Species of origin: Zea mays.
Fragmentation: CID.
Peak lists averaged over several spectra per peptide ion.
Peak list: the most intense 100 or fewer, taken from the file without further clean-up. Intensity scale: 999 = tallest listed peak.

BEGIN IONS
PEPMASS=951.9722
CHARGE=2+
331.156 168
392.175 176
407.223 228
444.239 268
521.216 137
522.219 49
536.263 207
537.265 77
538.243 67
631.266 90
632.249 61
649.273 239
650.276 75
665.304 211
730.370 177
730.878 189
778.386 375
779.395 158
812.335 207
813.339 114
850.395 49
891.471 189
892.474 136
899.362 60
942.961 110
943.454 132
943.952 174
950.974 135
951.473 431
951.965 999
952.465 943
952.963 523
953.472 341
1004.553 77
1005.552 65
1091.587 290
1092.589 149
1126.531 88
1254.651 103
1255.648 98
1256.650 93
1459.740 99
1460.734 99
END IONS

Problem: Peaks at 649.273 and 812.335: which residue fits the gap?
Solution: Spacing 163.062 -> tyrosine (Y), residue mass 163.063.

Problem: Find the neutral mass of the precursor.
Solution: First m/z − 1.00728, then × 2: 1901.930 Da.

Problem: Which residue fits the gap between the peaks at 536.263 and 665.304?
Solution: With a residue mass of 129.043, glutamate (E) matches the gap of 129.041.

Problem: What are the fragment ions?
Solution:
- 407.223: y3 +PYK
- 536.263: y4 +E
- 665.304: y5 +E
- 778.386: y6 +L
- 891.471: y7 +I
- 1004.553: y8 +L
- 1091.587: y9 +S
- 1254.651: y10 +Y
- 392.175: b3 +YLD
- 521.216: b4 +E
- 649.273: b5 +Q
- 812.335: b6 +Y
- 899.362: b7 +S
- 631.266: b5-H2O
- 632.249: b5-NH3
- 942.961: p-H2O(2+)
- 951.965: p(2+)
- 522.219: b4+i
- 537.265: y4+i
- 650.276: b5+i
- 779.395: y6+i
- 813.339: b6+i
- 892.474: y7+i
- 943.454: p-H2O(2+)+i
- 943.952: p-H2O(2+)+2i
- 952.465: p(2+)+i
- 952.963: p(2+)+2i
- 953.472: p(2+)+3i
- 1005.552: y8+i
- 1092.589: y9+i
- 1255.648: y10+i
- 1256.650: y10+2i

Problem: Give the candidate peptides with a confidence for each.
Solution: YLDEQYSLILEEPYK
How sure: firm